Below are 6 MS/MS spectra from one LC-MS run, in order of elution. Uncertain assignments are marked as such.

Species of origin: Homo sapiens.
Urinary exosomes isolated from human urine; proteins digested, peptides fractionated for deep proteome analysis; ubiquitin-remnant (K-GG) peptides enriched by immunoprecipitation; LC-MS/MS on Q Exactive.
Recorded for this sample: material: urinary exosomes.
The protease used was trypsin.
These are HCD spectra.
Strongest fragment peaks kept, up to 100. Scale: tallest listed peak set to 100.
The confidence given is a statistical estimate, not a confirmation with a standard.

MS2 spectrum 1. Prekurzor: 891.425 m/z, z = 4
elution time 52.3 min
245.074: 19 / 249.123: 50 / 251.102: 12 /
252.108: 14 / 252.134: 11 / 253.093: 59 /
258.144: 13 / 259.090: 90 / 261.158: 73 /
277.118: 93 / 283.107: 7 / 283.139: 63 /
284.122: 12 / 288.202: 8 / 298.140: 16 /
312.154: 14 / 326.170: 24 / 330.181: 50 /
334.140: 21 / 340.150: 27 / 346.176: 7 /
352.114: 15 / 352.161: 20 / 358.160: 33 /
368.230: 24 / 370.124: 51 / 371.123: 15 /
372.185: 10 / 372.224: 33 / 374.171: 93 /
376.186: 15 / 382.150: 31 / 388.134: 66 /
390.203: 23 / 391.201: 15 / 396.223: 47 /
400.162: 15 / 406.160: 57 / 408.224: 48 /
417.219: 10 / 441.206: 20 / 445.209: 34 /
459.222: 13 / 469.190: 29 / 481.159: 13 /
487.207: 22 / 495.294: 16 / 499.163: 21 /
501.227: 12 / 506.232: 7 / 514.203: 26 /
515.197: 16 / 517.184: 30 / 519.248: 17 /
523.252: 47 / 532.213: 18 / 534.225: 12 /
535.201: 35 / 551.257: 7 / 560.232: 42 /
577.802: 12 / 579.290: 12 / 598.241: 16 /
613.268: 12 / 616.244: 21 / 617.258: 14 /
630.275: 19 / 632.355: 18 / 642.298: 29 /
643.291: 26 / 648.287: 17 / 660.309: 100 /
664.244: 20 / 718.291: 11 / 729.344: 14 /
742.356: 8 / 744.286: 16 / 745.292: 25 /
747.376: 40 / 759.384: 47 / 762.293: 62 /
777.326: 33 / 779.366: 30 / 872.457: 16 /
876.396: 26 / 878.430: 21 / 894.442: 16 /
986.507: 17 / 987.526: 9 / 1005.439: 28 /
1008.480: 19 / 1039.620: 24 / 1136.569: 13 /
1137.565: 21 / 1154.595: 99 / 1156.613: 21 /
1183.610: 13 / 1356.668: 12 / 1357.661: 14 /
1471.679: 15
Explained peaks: 408.224 y3 +FNK, 523.252 y4 +D, 660.309 y5 +H, 759.384 y6 +V, 872.457 y7 +I, 986.507 y8 +N, 1154.595 y10 +PA, 577.802 y10++, 1471.679 y13 +DSD, 261.158 b2 +IF, 390.203 b3 +E, 519.248 b4 +E, 648.287 b5 +E, 777.326 b6 +E, 876.396 b7 +V, 1005.439 b8 +E, 391.201 y3-NH3, 642.298 y5-H2O, 742.356 y6-NH3, 1137.565 y10-NH3, 630.275 b5-H2O, 283.139 PAN internal, 284.122 DPA internal, 326.170 VPE internal, 334.140 FAD internal, 340.150 EEV-H2O internal, 352.161 VHD internal, 358.160 EEV internal, 370.124 EEE-H2O internal, 374.171 PEF internal, 376.186 VEF internal, 388.134 EEE internal, 396.223 PANI internal, 400.162 HDF internal, 406.160 FEE internal, 445.209 PEFA internal, 495.294 PANIV internal, 514.203 HDFN internal, 535.201 FEEE internal, 560.232 PEFAD internal, 632.355 PANIVH internal
Ranked matches: {"IFEEEEVEFISVPVPEFADSDPANIVHDFNK": 0.99}
Molecular formula: C163H236N36O54 | Taxon: Homo sapiens | Order taken from the database: I1-F2, F9-A18, D19-D21, P22-A23, F29-K31

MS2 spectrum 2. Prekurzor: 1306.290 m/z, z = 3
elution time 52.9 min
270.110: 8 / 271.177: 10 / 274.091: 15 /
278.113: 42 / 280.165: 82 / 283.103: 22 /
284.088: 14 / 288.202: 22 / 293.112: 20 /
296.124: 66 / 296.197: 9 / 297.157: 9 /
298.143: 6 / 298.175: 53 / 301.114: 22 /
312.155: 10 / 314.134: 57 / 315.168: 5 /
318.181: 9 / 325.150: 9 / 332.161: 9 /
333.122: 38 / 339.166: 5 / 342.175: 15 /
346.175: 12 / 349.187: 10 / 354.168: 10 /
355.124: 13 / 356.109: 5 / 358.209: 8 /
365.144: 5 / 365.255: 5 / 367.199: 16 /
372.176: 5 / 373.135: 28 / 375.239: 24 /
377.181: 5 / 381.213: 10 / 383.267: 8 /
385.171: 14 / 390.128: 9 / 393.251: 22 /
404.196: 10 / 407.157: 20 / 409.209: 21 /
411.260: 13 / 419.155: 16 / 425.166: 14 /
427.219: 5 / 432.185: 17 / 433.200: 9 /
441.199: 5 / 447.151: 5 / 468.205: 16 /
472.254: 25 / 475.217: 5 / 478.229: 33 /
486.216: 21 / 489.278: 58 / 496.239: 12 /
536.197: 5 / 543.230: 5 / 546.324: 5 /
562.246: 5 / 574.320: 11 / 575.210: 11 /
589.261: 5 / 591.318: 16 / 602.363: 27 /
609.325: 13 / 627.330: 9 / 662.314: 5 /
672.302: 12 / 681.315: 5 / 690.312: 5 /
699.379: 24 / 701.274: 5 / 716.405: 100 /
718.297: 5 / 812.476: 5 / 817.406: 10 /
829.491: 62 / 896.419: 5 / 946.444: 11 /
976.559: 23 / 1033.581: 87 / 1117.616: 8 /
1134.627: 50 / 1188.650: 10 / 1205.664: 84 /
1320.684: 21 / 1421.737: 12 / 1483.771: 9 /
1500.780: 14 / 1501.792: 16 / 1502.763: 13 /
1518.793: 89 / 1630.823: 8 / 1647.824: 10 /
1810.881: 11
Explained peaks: 288.202 y2 +LR, 375.239 y3 +S, 489.278 y4 +N, 602.363 y5 +I, 716.405 y6 +N, 829.491 y7 +I, 976.559 y8 +F, 1033.581 y9 +G, 1134.627 y10 +T, 1205.664 y11 +A, 1320.684 y12 +D, 1421.737 y13 +T, 1518.793 y14 +P, 1647.824 y15 +E, 1810.881 y16 +Y, 314.134 b3 +ESP, 427.219 b4 +L, 627.330 b6 +SL, 271.177 y2-NH3, 358.209 y3-NH3, 472.254 y4-NH3, 699.379 y6-NH3, 1188.650 y11-NH3, 1500.780 y14-H2O, 1630.823 y15-NH3, 296.124 b3-H2O, 409.209 b4-H2O, 496.239 b5-H2O, 609.325 b6-H2O, 278.113 YN internal, 280.165 SPL-H2O internal, 293.112 YE internal, 297.157 INS-H2O internal, 298.175 SPL internal, 301.114 QGD internal, 315.168 INS internal, 318.181 GFI internal, 333.122 SMN internal, 342.175 NVQ internal, 354.168 EEL-H2O internal, 355.124 NEE-H2O internal, 372.176 EEL internal, 373.135 NEE internal, 377.181 ATGF internal, 385.171 PTDA internal, 407.157 YNE internal, 411.260 PLSL internal, 478.229 SLYN internal, 486.216 NEEL internal, 536.197 YNEE internal, 574.320 PLSLY internal, 1501.792 y14-H2O isotope
Ranked matches: {"ESPLSLYNEELVSMNVQGDYEPTDATGFININSLR as its M+1 isotope": 0.60, "ESPLSLYN[+0.9840]EELVSMNVQGDYEPTDATGFININSLR": 0.15, "ESPLSLYNEELVSMN[+0.9840]VQGDYEPTDATGFININSLR": 0.10, "ESPLSLYNEELVSMNVQ[+0.9840]GDYEPTDATGFININSLR": 0.05}
Taxon: Homo sapiens

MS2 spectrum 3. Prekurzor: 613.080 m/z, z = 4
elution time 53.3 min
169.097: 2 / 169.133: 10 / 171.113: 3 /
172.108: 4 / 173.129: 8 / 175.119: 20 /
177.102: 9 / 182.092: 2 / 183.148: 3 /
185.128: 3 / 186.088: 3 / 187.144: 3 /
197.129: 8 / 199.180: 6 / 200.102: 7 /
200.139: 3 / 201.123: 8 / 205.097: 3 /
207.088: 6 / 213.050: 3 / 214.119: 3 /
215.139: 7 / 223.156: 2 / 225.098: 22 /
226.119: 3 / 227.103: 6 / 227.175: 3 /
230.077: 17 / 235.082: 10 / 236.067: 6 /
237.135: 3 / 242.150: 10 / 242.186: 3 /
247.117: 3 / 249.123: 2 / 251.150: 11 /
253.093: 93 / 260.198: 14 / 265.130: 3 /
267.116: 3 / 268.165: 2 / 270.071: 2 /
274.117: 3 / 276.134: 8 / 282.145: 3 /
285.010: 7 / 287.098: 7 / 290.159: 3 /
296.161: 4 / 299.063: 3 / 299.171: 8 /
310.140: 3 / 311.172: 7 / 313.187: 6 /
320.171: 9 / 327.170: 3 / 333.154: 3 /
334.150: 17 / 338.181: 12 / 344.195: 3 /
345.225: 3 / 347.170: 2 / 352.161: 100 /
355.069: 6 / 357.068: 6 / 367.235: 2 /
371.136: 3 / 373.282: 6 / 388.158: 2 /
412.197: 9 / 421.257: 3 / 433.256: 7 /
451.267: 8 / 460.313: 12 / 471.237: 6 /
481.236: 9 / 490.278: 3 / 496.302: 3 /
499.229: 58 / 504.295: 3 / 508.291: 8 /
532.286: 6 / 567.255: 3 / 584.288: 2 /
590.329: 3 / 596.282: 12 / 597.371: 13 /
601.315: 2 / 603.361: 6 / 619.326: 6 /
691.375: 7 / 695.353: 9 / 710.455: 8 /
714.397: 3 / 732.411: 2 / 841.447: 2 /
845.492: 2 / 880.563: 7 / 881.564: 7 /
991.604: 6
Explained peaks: 260.198 y2 +LK, 373.282 y3 +I, 187.144 y3++, 460.313 y4 +S, 597.371 y5 +H, 710.455 y6 +I, 880.563 y8 +GI, 253.093 b2 +DH, 352.161 b3 +V, 499.229 b4 +F, 596.282 b5 +P, 695.353 b6 +V, 242.186 y2-H2O, 496.302 y9-NH3++, 235.082 b2-H2O, 334.150 b3-H2O, 225.098 a2, 471.237 a4, 169.133 PV-CO internal, 171.113 GI internal, 172.108 QA-CO internal, 173.129 SI-CO internal, 177.102 GF-CO internal, 185.128 AL internal, 186.088 QG internal, 197.129 PV internal, 199.180 II-CO internal, 200.102 QA internal, 201.123 SI internal, 205.097 GF internal, 214.119 VN internal, 223.156 IH-CO internal, 227.175 II internal, 230.077 ND internal, 237.135 HV internal, 242.150 LQ internal, 251.150 IH internal, 276.134 FQ internal, 287.098 NDG internal, 299.171 LQG internal, 311.172 PVN internal, 313.187 QAL internal, 320.171 IHS-H2O internal, 333.154 GFQ internal, 338.181 IHS internal, 344.195 VFP internal, 347.170 FQA internal, 421.257 GIIH internal, 451.267 IIHS internal, 881.564 y8 isotope
Ranked matches: {"DHVFPVNDGFQALQGIIHSILK as its M+1 isotope": 0.75, "DHVFPVN[+0.9840]DGFQALQGIIHSILK": 0.05}

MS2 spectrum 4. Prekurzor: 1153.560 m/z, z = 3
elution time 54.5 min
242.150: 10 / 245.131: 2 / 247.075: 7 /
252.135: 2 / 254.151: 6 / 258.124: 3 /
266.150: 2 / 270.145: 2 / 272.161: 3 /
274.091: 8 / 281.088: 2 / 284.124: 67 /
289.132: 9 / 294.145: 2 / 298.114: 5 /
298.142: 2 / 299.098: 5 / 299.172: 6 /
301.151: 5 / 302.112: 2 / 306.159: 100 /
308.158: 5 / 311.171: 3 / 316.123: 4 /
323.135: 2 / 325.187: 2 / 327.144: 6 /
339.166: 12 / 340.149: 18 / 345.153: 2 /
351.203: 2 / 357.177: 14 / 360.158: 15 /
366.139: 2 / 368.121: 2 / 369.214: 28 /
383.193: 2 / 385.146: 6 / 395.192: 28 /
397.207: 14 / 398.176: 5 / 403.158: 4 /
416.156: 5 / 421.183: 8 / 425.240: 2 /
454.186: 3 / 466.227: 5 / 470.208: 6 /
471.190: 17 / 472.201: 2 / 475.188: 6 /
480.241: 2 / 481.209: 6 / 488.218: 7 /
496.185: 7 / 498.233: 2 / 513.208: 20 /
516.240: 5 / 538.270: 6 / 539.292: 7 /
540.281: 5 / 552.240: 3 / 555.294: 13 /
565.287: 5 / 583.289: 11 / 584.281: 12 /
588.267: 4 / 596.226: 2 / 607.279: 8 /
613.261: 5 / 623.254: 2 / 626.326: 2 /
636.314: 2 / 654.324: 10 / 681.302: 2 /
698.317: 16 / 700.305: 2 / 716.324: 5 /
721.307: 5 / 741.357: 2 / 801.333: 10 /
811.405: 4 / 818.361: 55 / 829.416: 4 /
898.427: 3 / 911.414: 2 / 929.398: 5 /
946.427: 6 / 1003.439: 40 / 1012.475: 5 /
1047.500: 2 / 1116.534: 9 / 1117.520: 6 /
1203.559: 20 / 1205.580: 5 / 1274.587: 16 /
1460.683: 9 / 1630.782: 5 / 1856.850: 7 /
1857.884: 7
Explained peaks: 306.159 y2 +MR, 421.183 y3 +D, 721.307 y5 +NW, 818.361 y6 +P, 946.427 y7 +Q, 1003.439 y8 +G, 1116.534 y9 +L, 1203.559 y10 +S, 1274.587 y11 +A, 1460.683 y12 +W, 1630.782 y14 +GL, 1856.850 y16 +PE, 242.150 b2 +QL, 357.177 b3 +D, 488.218 b4 +M, 716.324 b6 +LD, 829.416 b7 +L, 289.132 y2-NH3, 801.333 y6-NH3, 929.398 y7-NH3, 1205.580 y22-H2O++, 339.166 b3-H2O, 340.149 b3-NH3, 470.208 b4-H2O, 471.190 b4-NH3, 583.289 b5-H2O, 584.281 b5-NH3, 698.317 b6-H2O, 811.405 b7-H2O, 898.427 b8-H2O, 1012.475 b9-H2O, 245.131 ML internal, 247.075 DM internal, 254.151 SLA-H2O internal, 258.124 WA internal, 272.161 SLA internal, 284.124 PEG internal, 298.114 SNN-H2O internal, 299.172 LGQ internal, 302.112 WD internal, 316.123 SNN internal, 327.144 WAS-H2O internal, 345.153 WAS internal, 360.158 LDM internal, 383.193 VPEG internal, 397.207 PEGL internal, 403.158 SNNS internal, 416.156 NWD internal, 475.188 DMLD internal, 513.208 PNWD internal, 654.324 PEGLWA internal
Ranked matches: {"QLDMLDLSNNSLASVPEGLWASLGQPNWDMR as its M+1 isotope": 0.85}
Molecular formula: C150H233N41O49S2 | Taxon: Homo sapiens | Order taken from the database: Q1-L2, L5-D6, S8-V15, P16-E17, G18-L19, N27-W28, M30-R31

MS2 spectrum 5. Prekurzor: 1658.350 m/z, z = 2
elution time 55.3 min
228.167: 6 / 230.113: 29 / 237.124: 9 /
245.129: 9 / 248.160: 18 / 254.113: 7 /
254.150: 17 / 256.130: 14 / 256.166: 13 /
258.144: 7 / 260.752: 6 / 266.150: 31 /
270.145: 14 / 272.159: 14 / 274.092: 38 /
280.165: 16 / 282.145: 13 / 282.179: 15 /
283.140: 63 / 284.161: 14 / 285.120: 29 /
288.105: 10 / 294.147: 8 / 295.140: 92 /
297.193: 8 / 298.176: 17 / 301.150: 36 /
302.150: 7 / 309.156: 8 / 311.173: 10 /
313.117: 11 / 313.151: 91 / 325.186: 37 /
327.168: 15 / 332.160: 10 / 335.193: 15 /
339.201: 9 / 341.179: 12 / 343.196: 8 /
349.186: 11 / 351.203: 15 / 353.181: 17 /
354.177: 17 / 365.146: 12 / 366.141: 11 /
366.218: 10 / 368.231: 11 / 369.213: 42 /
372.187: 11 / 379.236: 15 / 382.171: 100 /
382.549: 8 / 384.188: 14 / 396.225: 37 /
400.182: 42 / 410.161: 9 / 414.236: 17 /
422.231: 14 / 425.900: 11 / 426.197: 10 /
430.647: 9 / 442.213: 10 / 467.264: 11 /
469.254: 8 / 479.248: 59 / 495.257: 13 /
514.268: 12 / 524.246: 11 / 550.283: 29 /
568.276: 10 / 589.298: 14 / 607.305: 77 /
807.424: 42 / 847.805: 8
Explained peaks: 248.160 y2 +TK, 335.193 y3 +S, 422.231 y4 +S, 479.248 y5 +G, 550.283 y6 +A, 607.305 y7 +G, 807.424 y9 +SL, 256.166 b3 +ALA, 343.196 b4 +S, 414.236 b5 +A, 589.298 y7-H2O, 325.186 b4-H2O, 396.225 b5-H2O, 467.264 b6-H2O, 228.167 a3, 230.113 ASA internal, 254.150 LAS-H2O internal, 256.130 APS internal, 258.144 SLG internal, 266.150 SPV-H2O internal, 272.159 LAS internal, 284.161 SPV internal, 295.140 PSQ-H2O internal, 301.150 ASAA internal, 313.151 PSQ internal, 327.168 SAAP internal, 332.160 FSP internal, 384.188 APSQ internal, 400.182 PSQS internal, 495.257 SIFF internal
Ranked matches: {"ALASAAPSQSIFFSPVSISMSLAMLSLGAGSSTK as its M+1 isotope": 0.75, "ALASAAPSQ[+0.9840]SIFFSPVSISMSLAMLSLGAGSSTK": 0.15}
The 1 Da shift has two readings: isotope or deamidation.
Taxon: Homo sapiens

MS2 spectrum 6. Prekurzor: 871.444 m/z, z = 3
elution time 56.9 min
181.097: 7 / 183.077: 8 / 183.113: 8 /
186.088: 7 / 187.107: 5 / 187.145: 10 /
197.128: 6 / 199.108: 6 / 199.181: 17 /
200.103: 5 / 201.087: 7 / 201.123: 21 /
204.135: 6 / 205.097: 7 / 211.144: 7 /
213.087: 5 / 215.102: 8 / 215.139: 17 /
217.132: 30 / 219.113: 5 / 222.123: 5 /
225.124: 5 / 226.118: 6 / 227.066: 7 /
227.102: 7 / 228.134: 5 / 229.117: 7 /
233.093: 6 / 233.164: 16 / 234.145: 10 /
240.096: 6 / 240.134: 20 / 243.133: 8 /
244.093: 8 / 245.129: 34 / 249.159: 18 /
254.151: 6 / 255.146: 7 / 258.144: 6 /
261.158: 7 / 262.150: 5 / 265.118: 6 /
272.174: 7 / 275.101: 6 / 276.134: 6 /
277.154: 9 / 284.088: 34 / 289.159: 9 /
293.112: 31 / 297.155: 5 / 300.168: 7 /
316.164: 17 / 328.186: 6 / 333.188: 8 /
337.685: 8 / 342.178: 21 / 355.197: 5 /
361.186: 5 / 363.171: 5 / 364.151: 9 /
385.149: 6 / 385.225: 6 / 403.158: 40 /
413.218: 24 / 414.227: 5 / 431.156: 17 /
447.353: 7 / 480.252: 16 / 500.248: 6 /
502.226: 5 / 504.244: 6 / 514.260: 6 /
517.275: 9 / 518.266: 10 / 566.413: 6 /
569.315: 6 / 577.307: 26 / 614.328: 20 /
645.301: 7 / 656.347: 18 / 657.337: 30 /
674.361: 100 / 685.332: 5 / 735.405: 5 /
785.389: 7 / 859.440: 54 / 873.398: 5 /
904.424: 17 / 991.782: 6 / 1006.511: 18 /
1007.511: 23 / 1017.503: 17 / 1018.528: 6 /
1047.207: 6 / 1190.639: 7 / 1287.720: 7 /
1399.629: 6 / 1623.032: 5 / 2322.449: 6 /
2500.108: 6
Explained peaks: 262.150 y2 +SR, 333.188 y3 +A, 480.252 y4 +F, 577.307 y5 +P, 289.159 y5++, 674.361 y6 +P, 337.685 y6++, 859.440 y8 +GQ, 1006.511 y9 +F, 1190.639 y11 +AL, 215.102 b2 +VD, 328.186 b3 +L, 514.260 b4 +W, 904.424 b8, 1017.503 b9 +I, 316.164 y3-NH3, 656.347 y6-H2O, 657.337 y6-NH3, 785.389 y7-NH3, 187.107 a2, 342.178 PPF internal, 364.151 YEA internal, 413.218 PPFA internal, 500.248 PPFAS internal, 502.226 DLWS internal, 1007.511 y9 isotope
Ranked matches: {"VDLWSM[+15.9949]GVILYEALFGQPPFASR": 0.99}
Molecular formula: C123H182N28O33S | Taxon: Homo sapiens | Order taken from the database: V1-D2, S5-V8, L10-E12, A13-L14, G16-Q17, S22-R23